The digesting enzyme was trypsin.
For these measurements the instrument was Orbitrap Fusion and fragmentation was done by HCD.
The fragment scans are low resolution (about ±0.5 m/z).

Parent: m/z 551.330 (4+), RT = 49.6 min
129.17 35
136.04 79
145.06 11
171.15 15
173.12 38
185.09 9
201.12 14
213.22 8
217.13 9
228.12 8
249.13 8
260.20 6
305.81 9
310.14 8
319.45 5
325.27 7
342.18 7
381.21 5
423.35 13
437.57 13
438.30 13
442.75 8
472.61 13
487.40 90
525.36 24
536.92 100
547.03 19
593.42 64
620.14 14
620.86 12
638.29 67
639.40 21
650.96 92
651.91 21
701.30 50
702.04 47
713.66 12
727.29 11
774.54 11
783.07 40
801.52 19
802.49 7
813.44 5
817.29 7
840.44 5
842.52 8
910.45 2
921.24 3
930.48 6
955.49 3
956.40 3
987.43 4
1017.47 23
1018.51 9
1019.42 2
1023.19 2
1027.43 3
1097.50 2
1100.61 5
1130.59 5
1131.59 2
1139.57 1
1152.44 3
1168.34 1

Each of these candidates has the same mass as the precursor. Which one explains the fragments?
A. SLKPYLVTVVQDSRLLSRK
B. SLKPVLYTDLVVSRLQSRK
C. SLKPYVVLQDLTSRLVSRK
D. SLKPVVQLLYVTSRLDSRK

SLKPVLYTDLVVSRLQSRK (B). Matching the b and y ions to the spectrum gives 10 for A, 18 for B, 6 for C and 7 for D.

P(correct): 99%
Matched peaks:
m/z 536.92: y9++
m/z 650.96: y11++
m/z 487.40: y8++
m/z 136.04: imm(Y)
m/z 638.29: b6+
m/z 593.42: y10++
m/z 701.30: y12++
m/z 783.07: y13++
m/z 173.12: a2+
m/z 129.17: y1-H2O+
m/z 525.36: b5+
m/z 1017.47: b9+
m/z 639.40: b6+ isotope
m/z 547.03: precursor-H2O++++
m/z 801.52: b7+
m/z 201.12: b2+
m/z 1018.51: b9+ isotope
m/z 802.49: b7+ isotope
m/z 1130.59: b10+
m/z 955.49: y8-H2O+
m/z 1131.59: b10+ isotope